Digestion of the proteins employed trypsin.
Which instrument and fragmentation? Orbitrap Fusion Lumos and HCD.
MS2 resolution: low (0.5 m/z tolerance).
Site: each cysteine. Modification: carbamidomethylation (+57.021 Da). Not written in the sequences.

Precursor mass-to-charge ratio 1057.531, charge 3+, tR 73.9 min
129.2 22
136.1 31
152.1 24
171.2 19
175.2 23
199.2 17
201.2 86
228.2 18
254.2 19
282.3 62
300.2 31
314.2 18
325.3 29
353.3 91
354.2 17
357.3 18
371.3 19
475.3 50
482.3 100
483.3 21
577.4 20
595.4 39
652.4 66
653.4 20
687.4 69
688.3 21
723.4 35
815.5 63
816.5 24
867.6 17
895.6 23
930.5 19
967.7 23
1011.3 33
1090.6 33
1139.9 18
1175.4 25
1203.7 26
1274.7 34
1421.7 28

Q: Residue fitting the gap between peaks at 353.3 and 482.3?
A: The spacing of 129.0 matches glutamate (E), whose residue mass is 129.0.

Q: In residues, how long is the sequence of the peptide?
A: Peptide length = 32 residues.

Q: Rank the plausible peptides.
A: [Gln->pyro-Glu]-QAVAEIGAVASGISGSGPTLFALCDKPDTAQR
Estimated confidence: 0.99

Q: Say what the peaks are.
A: 175.2 = y1 | 152.1 = y2^2 | 475.3 = y4 | 687.4 = y6 | 815.5 = y7 | 930.5 = y8 | 1090.6 = y9 | 1203.7 = y10 | 1274.7 = y11 | 1421.7 = y12 | 895.6 = y16^2 | 967.7 = y18^2 | 1011.3 = y19^2 | 1139.9 = y22^2 | 1175.4 = y23^2 | 282.3 = b3 | 353.3 = b4 | 482.3 = b5 | 595.4 = b6 | 652.4 = b7 | 723.4 = b8 | 357.3 = y3-17 | 577.4 = b6-18 | 254.2 = a3 | 325.3 = a4 | 354.2 = b4 M+1 | 483.3 = b5 M+1 | 653.4 = b7 M+1 | 688.3 = y6 M+1 | 816.5 = y7 M+1

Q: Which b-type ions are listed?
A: b3, b4, b5, b6, b7 and b8.

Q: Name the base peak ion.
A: The identity of the m/z 482.3 peak is b5: the first 5 residues (QAVAE), charge 1+.